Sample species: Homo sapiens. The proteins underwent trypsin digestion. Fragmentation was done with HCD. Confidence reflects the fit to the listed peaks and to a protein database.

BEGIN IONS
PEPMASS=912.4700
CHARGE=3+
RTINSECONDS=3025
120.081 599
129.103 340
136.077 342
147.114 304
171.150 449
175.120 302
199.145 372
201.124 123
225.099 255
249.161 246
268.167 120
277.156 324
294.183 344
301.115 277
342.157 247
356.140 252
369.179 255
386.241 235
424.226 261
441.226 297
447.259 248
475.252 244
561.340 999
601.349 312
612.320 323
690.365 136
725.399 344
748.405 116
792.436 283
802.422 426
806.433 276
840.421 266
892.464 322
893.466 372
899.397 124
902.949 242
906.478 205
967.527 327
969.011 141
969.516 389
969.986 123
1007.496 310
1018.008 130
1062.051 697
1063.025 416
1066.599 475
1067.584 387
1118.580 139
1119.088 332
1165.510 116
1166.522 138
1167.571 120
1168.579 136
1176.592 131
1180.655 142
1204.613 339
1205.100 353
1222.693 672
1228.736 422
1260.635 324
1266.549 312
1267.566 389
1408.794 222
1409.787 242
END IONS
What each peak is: [(129.103, "y1-H2O"), (147.114, "y1"), (171.150, "a2"), (199.145, "b2"), (301.115, "internal QGD"), (475.252, "y5"), (612.320, "y6"), (725.399, "y7"), (906.478, "precursor-NH3+++"), (967.527, "y9"), (969.011, "y18++"), (969.516, "y18++ 13C"), (1062.051, "y20++"), (1066.599, "y10"), (1118.580, "y21++"), (1119.088, "y21++ 13C"), (1167.571, "y22-NH3++"), (1204.613, "y23++"), (1408.794, "y13"), (1409.787, "y13 13C")]
Call: VVQGDIGEANEDVTQIVEILHSGPSK at M+1 (confidence 90%)
Chemical formula: C117H192N32O43; Monoisotopic mass: 2733.3821 Da; Bonds covered: 12 of 25; Source protein: ATP-dependent RNA helicase DDX42 (DDX42, Q86XP3); Location: 459-484; Taxon: Homo sapiens